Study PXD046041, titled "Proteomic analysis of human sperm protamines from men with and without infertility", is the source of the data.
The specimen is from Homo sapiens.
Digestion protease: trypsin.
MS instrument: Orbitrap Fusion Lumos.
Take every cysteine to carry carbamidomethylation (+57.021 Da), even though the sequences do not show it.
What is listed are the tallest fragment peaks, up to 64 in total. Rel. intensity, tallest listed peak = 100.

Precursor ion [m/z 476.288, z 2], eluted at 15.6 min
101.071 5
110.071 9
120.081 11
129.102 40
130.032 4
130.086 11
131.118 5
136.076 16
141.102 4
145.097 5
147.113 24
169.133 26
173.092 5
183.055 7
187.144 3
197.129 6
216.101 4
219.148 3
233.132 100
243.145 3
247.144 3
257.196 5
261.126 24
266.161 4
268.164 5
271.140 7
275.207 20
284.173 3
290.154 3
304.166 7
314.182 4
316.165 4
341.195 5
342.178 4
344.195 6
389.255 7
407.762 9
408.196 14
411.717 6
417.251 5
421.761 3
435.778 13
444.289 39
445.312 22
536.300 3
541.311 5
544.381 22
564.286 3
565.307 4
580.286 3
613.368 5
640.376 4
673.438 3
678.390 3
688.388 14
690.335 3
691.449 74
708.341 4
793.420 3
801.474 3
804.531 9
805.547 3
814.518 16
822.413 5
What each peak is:
233.132 a2
691.449 y6
129.102 y1-H2O
444.289 p-CH4SO²⁺
147.113 y1
261.126 b2
445.312 y4
544.381 y5
275.207 y2
408.196 b3
130.086 y1-NH3
120.081 immonium F
804.531 y7
304.166 internal FVG
344.195 b3-CH4SO
197.129 b2-CH4SO
613.368 b6-CH4SO
257.196 y2-H2O
417.251 internal IFVG
564.286 b5
219.148 internal FV-CO
247.144 internal FV
Possible sequences:
- M[Oxidation]IFVGIKK | very high
Monoisotopic mass: 950.5623 Da; Share of listed intensity explained: 65%; Bonds covered: 7 of 7; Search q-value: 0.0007; Species: Homo sapiens; Neutral mass: 950.561 Da; Order not fixed by the main ion series: none